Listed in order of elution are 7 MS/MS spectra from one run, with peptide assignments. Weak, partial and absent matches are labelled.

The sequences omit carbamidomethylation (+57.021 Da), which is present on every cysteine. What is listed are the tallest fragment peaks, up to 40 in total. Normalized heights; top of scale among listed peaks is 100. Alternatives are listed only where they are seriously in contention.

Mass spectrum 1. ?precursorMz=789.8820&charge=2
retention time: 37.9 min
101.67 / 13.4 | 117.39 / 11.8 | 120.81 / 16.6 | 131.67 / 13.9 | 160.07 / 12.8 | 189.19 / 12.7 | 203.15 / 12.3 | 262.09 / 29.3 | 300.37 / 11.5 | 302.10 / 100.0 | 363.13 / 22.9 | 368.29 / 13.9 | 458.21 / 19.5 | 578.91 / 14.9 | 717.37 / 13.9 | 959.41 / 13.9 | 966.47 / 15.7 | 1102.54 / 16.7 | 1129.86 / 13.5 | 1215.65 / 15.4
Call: NM[Oxidation]TIEQQADEVRK isolated at M+1
Estimated probability: 60%
Fragment matches:
ion	m/z
b2	262.09
b3	363.13
b4-H2O	458.21
y9	1102.54
y10	1215.65

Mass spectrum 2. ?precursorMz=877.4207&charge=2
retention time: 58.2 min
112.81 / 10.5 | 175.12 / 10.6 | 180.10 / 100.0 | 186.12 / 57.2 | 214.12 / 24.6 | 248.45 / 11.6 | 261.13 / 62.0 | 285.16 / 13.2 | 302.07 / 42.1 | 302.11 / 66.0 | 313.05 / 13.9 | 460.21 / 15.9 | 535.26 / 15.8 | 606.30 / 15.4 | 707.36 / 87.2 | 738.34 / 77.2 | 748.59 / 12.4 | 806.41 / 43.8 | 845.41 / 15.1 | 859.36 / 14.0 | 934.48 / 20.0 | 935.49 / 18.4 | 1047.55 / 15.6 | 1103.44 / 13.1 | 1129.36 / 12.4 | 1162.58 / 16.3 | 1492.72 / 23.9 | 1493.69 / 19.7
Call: IM[Oxidation]SDQDLQVTATCVR isolated at M+1
Estimated probability: 99%
PTMs: oxidation on M2
Molecular formula: C70H121N21O27S2
From protein: Aspartate-semialdehyde dehydrogenase (asd, A0A3S6QPN3)
Order taken from the database: I1-M2, S3-Q5, T12-V14
Fragment matches:
ion	m/z
y6	707.36
y13-NH3^2+	738.34
b2	261.13
y7	806.41
y13	1492.72
y8	934.48
y10	1162.58
y4	535.26
y9	1047.55
y5	606.30
y1	175.12

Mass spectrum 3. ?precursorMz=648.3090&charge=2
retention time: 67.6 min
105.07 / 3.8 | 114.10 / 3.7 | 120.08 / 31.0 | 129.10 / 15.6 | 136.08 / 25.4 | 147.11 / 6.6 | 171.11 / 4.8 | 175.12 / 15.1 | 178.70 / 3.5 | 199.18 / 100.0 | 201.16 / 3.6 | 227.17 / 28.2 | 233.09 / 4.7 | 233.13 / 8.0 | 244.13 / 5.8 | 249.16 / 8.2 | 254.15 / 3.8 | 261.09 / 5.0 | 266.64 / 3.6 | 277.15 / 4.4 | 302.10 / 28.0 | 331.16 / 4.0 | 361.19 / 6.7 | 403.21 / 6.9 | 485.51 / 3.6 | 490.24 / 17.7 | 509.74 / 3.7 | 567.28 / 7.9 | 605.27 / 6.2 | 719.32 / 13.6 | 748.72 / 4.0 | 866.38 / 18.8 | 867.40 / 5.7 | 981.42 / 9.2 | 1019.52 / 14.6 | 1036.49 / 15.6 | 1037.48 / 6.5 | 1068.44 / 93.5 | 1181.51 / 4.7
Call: LISDFNDSPMR isolated at M+1
Estimated probability: 99%
PTMs: none
Molecular formula: C55H87N15O19S
From protein: Biotin carboxyl carrier protein of acetyl-CoA carboxylase (BSQ49_03620, A0A3Q8CBQ7)
Order taken from the database: P9-M10
Fragment matches:
ion	m/z
a2	199.18
y9	1068.44
immonium F	120.08
b2	227.17
y7	866.38
y4	490.24
y1	175.12
y6	719.32
y8	981.42
y3	403.21
y5	605.27
y10	1181.51

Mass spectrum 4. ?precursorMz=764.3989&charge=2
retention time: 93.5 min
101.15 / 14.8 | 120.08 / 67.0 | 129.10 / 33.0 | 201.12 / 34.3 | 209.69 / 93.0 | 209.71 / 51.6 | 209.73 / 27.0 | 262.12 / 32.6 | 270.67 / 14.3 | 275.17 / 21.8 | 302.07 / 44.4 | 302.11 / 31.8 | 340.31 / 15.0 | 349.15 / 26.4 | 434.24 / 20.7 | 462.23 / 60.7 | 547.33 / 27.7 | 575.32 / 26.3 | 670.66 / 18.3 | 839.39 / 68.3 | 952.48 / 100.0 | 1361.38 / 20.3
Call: LSFNILGQDYTKQ isolated at M+1
Estimated probability: 90%
PTMs: none
Molecular formula: C69H107N17O22
From protein: Solute-binding protein family 3/N-terminal domain-containing protein (BSQ49_02325, A0A3S6QMG3)
Order taken from the database: L1-S2, F3-N4, G7-T11, K12-Q13
Fragment matches:
ion	m/z
y8	952.48
y7	839.39
immonium F	120.08
b4	462.23
b2	201.12
FN internal	262.12
SFN internal	349.15
b5	575.32
y2	275.17
a4	434.24

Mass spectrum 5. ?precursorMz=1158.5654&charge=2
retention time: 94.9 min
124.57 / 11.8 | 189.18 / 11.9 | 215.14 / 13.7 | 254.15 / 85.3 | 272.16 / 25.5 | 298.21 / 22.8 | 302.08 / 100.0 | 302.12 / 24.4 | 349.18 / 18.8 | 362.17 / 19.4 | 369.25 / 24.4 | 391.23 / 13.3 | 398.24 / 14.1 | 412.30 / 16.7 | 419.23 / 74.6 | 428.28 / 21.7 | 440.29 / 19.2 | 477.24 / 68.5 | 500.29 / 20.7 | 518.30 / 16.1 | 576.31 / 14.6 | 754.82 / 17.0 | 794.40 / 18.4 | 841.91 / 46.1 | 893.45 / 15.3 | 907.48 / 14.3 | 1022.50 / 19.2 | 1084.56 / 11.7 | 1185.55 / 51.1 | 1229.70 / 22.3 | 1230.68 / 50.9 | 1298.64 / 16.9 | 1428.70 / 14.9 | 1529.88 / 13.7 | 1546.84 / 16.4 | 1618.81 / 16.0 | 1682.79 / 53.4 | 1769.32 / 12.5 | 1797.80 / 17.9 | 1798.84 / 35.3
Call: GTIFVDPGTEIYEGM[Oxidation]IVGASSR isolated at M+1
Estimated probability: 99%
PTMs: oxidation on M15
Molecular formula: C101H159N25O35S
From protein: Large ribosomal subunit assembly factor BipA (bipA, A0A3Q8CM46)
Order taken from the database: G1-I3, P7-E10, G14-I16, G18-A19, S20-R22
Fragment matches:
ion	m/z
b3-H2O	254.15
b4	419.23
y5	477.24
y16	1682.79
y11	1185.55
y16^2+	841.91
b3	272.16
b5-H2O	500.29
FVD internal	362.17
y10	1022.50
y3	349.18
y12	1298.64
b5	518.30
y16-CH4SO	1618.81
y9	893.45
y6	576.31
TI internal	215.14
a4	391.23

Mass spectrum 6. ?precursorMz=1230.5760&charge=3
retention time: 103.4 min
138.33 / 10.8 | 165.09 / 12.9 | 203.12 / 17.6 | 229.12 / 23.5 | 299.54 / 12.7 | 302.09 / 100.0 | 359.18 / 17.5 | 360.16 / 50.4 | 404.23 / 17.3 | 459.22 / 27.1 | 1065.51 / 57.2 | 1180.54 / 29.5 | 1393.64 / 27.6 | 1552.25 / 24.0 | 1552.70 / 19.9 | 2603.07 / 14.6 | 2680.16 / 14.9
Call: EVMVQPFDVTETKDSYDVLVN[Deamidated]VDGGGFSGQAGATR
Estimated probability: 20%
Other candidates: EVMVQ[Deamidated]PFDVTETKDSYDVLVNVDGGGFSGQAGATR (prob. 20%); EVMVQPFDVTETKDSYDVLVNVDGGGFSGQAGATR isolated at M+1 (prob. 15%)
The extra dalton could be deamidation or an isotope peak.
Fragment matches under the best match:
ion	m/z
y12	1065.51
b3	360.16
y13	1180.54
b4	459.22
y30^2+	1552.25
b2	229.12
MVQ internal	359.18
y4	404.23

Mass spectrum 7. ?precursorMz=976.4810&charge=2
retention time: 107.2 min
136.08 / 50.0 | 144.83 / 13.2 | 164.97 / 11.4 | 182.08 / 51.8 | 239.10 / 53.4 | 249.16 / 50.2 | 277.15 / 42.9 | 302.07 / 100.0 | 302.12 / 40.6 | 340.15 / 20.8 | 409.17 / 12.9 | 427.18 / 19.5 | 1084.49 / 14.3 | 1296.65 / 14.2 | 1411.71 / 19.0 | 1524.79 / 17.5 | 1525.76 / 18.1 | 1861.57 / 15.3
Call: YLANEELHNLVDLSTGY isolated at M+1
Estimated probability: 99%
PTMs: none
Molecular formula: C87H131N21O30
From protein: Phosphoglycerate dehydrogenase (BSQ49_04515, A0A3S6QNG4)
Order taken from the database: Y1-L2, A3-N9, L10-V11, D12-L13
Fragment matches:
ion	m/z
y2	239.10
y1	182.08
a2	249.16
immonium Y	136.08
b2	277.15
y3	340.15
y4	427.18
b13	1524.79
b9	1084.49
b11	1296.65
y4-H2O	409.17

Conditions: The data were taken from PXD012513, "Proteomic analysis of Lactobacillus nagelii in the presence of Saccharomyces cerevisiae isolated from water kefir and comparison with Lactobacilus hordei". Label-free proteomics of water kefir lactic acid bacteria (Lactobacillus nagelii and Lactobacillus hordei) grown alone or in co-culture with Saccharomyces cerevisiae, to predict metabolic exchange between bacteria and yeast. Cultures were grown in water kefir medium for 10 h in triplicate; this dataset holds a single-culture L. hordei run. Sample details: organism: Liquorilactobacillus hordei; strain: TMW 1.1822; material: whole culture cells; treatment: none (single culture); time: 10 hour; medium: water kefir medium. The digestion used trypsin. Peptides were fragmented with HCD and the spectra were recorded on Q Exactive HF.